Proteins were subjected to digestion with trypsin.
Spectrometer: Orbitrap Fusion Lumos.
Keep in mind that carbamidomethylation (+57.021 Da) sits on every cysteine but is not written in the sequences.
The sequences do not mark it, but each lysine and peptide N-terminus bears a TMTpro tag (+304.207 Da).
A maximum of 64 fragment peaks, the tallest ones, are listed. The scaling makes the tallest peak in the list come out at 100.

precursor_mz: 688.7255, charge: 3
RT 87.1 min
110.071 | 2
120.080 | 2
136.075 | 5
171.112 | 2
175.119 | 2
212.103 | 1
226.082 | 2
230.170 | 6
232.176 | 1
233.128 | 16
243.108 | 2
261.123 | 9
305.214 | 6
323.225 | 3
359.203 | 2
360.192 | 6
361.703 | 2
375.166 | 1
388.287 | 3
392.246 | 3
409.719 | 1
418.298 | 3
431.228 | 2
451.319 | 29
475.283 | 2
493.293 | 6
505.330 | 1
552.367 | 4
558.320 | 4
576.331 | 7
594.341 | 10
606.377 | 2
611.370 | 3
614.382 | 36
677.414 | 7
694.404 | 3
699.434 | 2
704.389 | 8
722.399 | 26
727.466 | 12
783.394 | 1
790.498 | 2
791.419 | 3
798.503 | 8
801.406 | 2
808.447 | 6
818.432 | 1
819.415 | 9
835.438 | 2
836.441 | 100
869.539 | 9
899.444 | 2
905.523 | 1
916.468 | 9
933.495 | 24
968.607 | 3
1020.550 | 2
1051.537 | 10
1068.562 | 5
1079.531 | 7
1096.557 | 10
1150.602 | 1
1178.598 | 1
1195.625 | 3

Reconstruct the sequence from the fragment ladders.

The precursor is at m/z 688.7255, its charge is 3+, and its neutral mass is 2063.155 Da.

For the y series, read from the C-terminus and start from water plus a proton (19.018):
y1 451.319: +432.301 = K(+304.21)
y2 614.382: +163.063 = Y
y3 727.466: +113.084 = L/I
y4 798.503: +71.037 = A
y5 869.539: +71.036 = A
y6 968.607: +99.068 = V
Taking the last y ion from MH+ leaves 1095.55 = an unread stretch

Beginning at a proton (1.007), read the b ions from the N-terminus:
b1 392.246: +391.239 = S with the terminal +304.21
b2 493.293: +101.047 = T
b3 594.341: +101.048 = T
b4 722.399: +128.058 = Q
b5 836.441: +114.042 = N
b6 933.495: +97.054 = P
b7 1096.557: +163.062 = Y
b8 1195.625: +99.068 = V

The sequence assigned to this spectrum is STTQNPYVAALYK, and its computed mass is 2063.155 Da. The mass differences alone cannot distinguish L from I.

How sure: secure
Peaks accounted for: 451.319 is y1; 614.382 is y2; 727.466 is y3; 798.503 is y4; 869.539 is y5; 968.607 is y6; 392.246 is b1; 493.293 is b2; 594.341 is b3; 722.399 is b4; 836.441 is b5; 933.495 is b6; 1096.557 is b7; 1195.625 is b8; 475.283 is b2-H2O; 576.331 is b3-H2O; 704.389 is b4-H2O; 818.432 is b5-H2O; 819.415 is b5-NH3; 916.468 is b6-NH3; 1079.531 is b7-NH3; 1178.598 is b8-NH3; 694.404 is a4; 808.447 is a5; 1068.562 is a7; 171.112 is internal-VA; 212.103 is internal-NP; 233.128 is internal-PY-CO; 243.108 is internal-QN; 261.123 is internal-PY; 360.192 is internal-PYV; 375.166 is internal-NPY; 431.228 is internal-PYVA; 136.075 is imm. Y; 305.214 is cleaved tag